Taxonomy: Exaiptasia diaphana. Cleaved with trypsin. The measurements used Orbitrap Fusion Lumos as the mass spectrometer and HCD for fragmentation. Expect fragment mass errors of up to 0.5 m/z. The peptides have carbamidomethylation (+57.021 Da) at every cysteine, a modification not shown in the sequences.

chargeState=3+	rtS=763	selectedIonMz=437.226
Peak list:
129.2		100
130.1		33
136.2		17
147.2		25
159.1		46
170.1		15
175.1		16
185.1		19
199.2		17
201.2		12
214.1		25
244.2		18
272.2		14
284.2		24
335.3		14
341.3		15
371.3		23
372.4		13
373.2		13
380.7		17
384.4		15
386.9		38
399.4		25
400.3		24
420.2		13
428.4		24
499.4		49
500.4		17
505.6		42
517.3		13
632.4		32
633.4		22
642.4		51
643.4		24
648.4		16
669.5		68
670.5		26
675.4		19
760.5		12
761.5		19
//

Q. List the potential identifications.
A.
1. WNPDKPGDKPR: secure

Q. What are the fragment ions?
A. 159.1 Imm-W | 175.1 y1 | 272.2 y2 | 284.2 b2-NH3 | 335.3 y6++ | 399.4 y7++ | 505.6 y9++ | 669.5 y6 | 670.5 y6 isotope

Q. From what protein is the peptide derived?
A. Succinate dehydrogenase [ubiquinone] iron-sulfur subunit, mitochondrial (A0A913X3L5), residues 47 to 57; number of other genes with the same peptide: 1.

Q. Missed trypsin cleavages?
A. None present.

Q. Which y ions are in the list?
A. y1, y2, y6, y7 and y9.